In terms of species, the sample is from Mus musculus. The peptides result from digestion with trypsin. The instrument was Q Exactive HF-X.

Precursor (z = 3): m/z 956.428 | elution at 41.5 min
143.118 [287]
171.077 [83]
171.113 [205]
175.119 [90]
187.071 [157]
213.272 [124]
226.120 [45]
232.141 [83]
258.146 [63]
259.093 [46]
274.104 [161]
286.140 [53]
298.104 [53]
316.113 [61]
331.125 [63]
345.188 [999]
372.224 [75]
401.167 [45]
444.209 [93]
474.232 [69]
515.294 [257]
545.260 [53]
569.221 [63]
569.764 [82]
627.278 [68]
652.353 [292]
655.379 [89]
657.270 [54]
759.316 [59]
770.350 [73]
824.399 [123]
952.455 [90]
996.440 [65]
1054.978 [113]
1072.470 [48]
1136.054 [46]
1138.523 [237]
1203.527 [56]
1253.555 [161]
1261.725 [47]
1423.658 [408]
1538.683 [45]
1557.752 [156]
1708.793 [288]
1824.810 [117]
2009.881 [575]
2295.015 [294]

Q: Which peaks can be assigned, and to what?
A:
- 175.119: y1
- 232.141: y2
- 345.188: y3
- 515.294: y5
- 652.353: y6
- 824.399: y8
- 952.455: y9
- 1138.523: y11
- 569.764: y11++
- 1253.555: y12
- 627.278: y12++
- 1423.658: y14
- 1538.683: y15
- 1708.793: y17
- 2009.881: y20
- 1054.978: y21++
- 2295.015: y23
- 171.113: b2
- 258.146: b3
- 444.209: b5
- 759.316: b8
- 996.440: y20-H2O++
- 1203.527: y24-H2O++
- 143.118: a2
- 171.077: int P[Oxidation]G
- 187.071: int GE
- 259.093: int EE
- 274.104: int SGE
- 286.140: int GEV
- 298.104: int GEE-H2O
- 316.113: int GEE
- 401.167: int VGED

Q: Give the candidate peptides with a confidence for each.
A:
- GLSGEEGEVGEDGLDGLDGEQGDHGIP[Oxidation]GR (probable, 90%)

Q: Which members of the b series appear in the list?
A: b2, b3, b5 and b8.

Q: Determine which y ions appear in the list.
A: y1, y2, y3, y5, y6, y8, y9, y11, y12, y14, y15, y17, y20, y21 and y23.